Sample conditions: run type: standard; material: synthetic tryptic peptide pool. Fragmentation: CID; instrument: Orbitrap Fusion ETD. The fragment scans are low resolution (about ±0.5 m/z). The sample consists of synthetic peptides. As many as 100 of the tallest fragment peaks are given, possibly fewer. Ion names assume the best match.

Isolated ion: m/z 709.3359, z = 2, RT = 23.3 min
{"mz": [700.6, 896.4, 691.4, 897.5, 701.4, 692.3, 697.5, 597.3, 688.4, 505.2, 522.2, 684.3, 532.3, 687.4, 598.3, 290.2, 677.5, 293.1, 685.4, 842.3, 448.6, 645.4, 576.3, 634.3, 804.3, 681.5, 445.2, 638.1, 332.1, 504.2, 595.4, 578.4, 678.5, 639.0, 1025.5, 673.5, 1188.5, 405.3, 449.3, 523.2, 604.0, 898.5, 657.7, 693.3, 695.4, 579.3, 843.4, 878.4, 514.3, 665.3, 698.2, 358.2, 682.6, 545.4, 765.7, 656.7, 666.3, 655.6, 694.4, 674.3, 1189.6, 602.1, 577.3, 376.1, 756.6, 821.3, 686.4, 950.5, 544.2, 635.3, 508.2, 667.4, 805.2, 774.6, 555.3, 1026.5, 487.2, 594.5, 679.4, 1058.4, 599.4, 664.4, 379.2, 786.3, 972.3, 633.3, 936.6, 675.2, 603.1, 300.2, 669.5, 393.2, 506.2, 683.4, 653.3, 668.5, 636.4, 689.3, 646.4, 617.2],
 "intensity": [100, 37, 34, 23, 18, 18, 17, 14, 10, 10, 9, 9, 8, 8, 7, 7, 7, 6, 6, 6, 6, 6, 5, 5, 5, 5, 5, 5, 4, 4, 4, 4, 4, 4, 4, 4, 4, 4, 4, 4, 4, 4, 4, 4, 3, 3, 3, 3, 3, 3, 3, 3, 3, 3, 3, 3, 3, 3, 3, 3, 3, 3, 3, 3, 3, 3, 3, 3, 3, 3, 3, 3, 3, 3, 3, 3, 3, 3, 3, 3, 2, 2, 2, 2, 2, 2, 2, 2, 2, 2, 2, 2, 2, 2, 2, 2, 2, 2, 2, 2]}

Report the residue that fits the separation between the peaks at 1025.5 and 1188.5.
The observed gap, 163.0, agrees with the residue mass of tyrosine (Y), 163.1.

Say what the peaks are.
597.3 -> y5 | 684.3 -> y6 +S | 896.4 -> y8 +PD | 1025.5 -> y9 +E | 1188.5 -> y10 +Y | 393.2 -> b3 +QTY | 522.2 -> b4 +E | 821.3 -> b7 +PDS | 878.4 -> y8-H2O | 376.1 -> b3-NH3 | 505.2 -> b4-NH3 | 804.3 -> b7-NH3 | 700.6 -> precursor-H2O++ | 506.2 -> b4-NH3 iso1 | 523.2 -> b4 iso1 | 598.3 -> y5 iso1 | 805.2 -> b7-NH3 iso1 | 897.5 -> y8 iso1 | 1026.5 -> y9 iso1 | 1189.6 -> y10 iso1

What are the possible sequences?
QTYEPDSPPEVR
Estimated confidence: confident
Also possible: n/a

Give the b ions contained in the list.
b3, b4 and b7.